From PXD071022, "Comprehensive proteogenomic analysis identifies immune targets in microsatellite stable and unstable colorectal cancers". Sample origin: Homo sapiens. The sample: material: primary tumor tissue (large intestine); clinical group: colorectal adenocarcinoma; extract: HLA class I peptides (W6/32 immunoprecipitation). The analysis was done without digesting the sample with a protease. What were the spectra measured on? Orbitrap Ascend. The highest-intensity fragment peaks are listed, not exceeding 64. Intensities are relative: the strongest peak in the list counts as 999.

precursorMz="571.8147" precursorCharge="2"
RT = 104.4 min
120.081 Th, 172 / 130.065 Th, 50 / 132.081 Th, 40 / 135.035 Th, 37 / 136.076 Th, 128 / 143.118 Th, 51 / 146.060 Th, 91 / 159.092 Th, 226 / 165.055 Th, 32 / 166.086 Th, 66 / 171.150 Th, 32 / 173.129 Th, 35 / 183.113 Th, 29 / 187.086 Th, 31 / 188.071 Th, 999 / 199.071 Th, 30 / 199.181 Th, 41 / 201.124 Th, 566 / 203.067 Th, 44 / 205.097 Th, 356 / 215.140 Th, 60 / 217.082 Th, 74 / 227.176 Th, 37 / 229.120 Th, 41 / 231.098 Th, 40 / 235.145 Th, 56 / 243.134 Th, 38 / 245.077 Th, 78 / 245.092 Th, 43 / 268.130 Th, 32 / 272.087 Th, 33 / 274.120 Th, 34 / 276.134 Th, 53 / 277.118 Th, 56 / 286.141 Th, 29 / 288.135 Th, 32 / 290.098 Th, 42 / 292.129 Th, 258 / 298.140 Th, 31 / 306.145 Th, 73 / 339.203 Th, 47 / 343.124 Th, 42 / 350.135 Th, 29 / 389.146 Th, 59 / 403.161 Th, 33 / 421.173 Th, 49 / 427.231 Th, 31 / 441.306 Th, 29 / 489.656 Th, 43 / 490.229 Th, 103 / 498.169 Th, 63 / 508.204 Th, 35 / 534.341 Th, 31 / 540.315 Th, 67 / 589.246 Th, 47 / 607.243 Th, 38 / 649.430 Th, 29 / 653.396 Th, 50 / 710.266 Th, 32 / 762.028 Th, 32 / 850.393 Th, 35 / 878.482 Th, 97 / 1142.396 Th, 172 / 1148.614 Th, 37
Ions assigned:
mz,ion
205.097,y1 +W
306.145,y2 +T
490.229,y4 +PS
427.231,b5
540.315,b6 +L
653.396,b7 +L
187.086,y1-H2O
288.135,y2-H2O
143.118,a2
159.092,imm W
Putative peptide: AVAGQLLPSTW
Chance of being right: 0.99
Molecular formula: C53H83N13O15 | Monoisotopic mass: 1141.6132 Da | Backbone bonds with an ion: 5 of 10 | Protein's organism: Homo sapiens | Residues the ladder does not order: A1-Q5, P8-S9